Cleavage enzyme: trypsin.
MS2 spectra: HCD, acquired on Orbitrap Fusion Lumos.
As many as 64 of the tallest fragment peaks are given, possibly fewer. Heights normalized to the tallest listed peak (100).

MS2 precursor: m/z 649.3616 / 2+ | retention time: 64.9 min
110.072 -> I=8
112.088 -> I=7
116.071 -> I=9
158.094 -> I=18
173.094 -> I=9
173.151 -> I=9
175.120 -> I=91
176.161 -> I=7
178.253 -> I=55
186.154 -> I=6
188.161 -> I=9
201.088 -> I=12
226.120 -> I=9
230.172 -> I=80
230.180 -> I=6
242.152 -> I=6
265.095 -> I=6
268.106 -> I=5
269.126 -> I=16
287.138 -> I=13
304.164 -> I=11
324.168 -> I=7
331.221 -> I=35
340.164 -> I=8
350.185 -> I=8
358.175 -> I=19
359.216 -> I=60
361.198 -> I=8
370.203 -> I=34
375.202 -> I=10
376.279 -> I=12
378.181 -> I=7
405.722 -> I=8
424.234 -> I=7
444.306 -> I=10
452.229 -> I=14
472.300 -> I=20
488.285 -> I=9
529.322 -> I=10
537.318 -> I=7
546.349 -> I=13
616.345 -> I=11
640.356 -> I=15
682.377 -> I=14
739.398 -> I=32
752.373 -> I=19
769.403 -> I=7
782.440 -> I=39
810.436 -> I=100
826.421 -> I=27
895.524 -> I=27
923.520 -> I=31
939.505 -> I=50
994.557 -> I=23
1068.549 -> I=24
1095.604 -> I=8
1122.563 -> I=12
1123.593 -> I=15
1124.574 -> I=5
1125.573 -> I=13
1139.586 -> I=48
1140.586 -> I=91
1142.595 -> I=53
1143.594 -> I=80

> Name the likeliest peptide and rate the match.
[TMT6plex]-EIGH[Oxidation]GALAER
Probability: 90%

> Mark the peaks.
b(6)	810.436
y(1)	175.120
whole tag	230.172
b(1)	359.216
y(9)	939.505
a(6)	782.440
a(1)	331.221
b(5)++	370.203
b(5)	739.398
b(7)	923.520
y(8)	826.421
a(7)	895.524
b(8)	994.557
b(2)	472.300
y(7)-NH3	752.373
y(3)-NH3	358.175
y(1)-NH3	158.094
b(9)	1123.593
precursor-H2O++	640.356
b(4)	682.377
y(2)-NH3	287.138
int AE	201.088
y(6)	616.345
y(2)	304.164
b(3)	529.322
a(2)	444.306
y(3)	375.202
int AE-CO	173.094
y(4)	488.285
H immonium	110.072
b(6)++	405.722
b(5)-H2O++	361.198
a(9)	1095.604
R-NH3 immonium	112.088
y(7)	769.403
int IGH[Oxidation]	324.168
int GAL	242.152
int GH[Oxidation]G	268.106

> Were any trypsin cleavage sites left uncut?
No, none.

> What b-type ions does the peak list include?
b1, b2, b3, b4, b5, b6, b7, b8 and b9.